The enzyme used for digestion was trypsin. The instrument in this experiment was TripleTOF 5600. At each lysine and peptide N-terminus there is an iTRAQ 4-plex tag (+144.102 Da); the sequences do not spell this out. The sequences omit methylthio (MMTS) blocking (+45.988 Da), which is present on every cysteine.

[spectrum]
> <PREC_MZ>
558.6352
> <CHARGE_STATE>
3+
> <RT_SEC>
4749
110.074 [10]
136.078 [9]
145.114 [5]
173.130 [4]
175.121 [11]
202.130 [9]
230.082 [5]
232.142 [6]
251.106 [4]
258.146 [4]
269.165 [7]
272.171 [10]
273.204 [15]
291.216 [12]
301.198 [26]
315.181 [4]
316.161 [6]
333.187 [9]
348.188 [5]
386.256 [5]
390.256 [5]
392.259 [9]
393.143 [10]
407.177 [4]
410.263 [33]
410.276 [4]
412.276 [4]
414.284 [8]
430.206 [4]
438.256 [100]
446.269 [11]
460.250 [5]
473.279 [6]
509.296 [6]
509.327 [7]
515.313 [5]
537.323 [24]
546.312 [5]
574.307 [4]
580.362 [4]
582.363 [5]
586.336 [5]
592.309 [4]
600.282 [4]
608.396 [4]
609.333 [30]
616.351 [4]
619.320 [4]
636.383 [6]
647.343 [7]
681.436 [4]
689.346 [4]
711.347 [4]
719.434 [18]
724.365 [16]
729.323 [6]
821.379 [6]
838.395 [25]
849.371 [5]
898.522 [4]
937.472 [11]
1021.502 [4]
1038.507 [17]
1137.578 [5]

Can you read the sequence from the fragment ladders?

With m/z 558.6352 and charge 3+, the precursor has a neutral mass of 1672.884 Da.

The y-ion series, read from the C-terminus, with a start of 19.018 (water plus a proton):
y1 175.121: +156.103 = R
y3 333.187: +158.066 = a gap that fits A + S, or G + T (order open)
y4 446.269: +113.082 = L/I
y5 609.333: +163.064 = Y
y6 724.365: +115.032 = D
y7 838.395: +114.030 = N
y8 937.472: +99.077 = V
y9 1038.507: +101.035 = T
y10 1137.578: +99.071 = V
From the last y ion up to MH+: 536.31 = a gap of unknown composition

b series, N-terminal residue first, counted from a proton (1.007):
b1 202.130: +201.123 = G with the terminal +144.10
b2 301.198: +99.068 = V
b3 438.256: +137.058 = H
b4 537.323: +99.067 = V
b5 636.383: +99.060 = V

Partial sequence: GVHVVTVNDYL[158.066 Da]R. L stands for leucine or isoleucine, which have the same mass.

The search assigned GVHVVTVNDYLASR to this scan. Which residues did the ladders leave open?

158.066 = AS (calculated 158.069)
The peptide's calculated mass is 1672.902 Da.

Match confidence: 99%
Peak annotations: 110.074 [Imm-H], 136.078 [Imm-Y], 175.121 [y1], 202.130 [b1], 269.165 [b4²⁺], 273.204 [a2], 301.198 [b2], 315.181 [y3-H2O], 316.161 [y3-NH3], 333.187 [y3], 348.188 [YLA internal], 410.263 [a3], 438.256 [b3], 446.269 [y4], 509.327 [a4], 537.323 [b4], 592.309 [y5-NH3], 608.396 [a5], 609.333 [y5], 636.383 [b5], 719.434 [b6-H2O], 724.365 [y6], 821.379 [y7-NH3], 838.395 [y7], 937.472 [y8], 1021.502 [y9-NH3], 1038.507 [y9], 1137.578 [y10]